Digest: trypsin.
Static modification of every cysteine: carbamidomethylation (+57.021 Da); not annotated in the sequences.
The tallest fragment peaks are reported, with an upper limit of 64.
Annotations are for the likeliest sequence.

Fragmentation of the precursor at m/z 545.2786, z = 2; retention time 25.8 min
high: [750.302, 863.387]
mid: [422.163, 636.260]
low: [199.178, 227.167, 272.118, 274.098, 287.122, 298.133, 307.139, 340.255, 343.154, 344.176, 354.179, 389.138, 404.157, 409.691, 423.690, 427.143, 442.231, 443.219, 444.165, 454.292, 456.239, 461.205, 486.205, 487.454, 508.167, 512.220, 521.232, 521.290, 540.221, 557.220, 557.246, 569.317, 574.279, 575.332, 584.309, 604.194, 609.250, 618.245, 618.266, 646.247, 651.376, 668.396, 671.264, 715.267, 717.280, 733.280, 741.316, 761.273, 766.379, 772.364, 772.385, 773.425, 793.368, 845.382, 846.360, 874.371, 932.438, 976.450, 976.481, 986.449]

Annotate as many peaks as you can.
mz,ion
863.387,y(7)
750.302,y(6)
636.260,y(5)
422.163,y(3)
521.232,y(4)
307.139,y(2)
976.481,y(8)
733.280,y(6)-NH3
846.360,y(7)-NH3
618.245,y(5)-H2O
199.178,a(2)
404.157,y(3)-H2O
456.239,internal IIND
454.292,b(4)
766.379,b(7)-NH3
340.255,b(3)
845.382,y(7)-H2O
423.690,y(7)-NH3²⁺
569.317,b(5)
668.396,b(6)
651.376,b(6)-NH3

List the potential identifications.
LIINDVDCK (prob. 99%)

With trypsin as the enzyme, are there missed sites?
The peptide contains none.

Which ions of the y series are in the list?
y2, y3, y4, y5, y6, y7 and y8.

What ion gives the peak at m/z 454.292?
Peak m/z 454.292 -> b(4): the first 4 residues (LIIN), charge 1+.

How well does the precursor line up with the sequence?
The calculated m/z comes out at 545.2841, for an error of -10.0 ppm.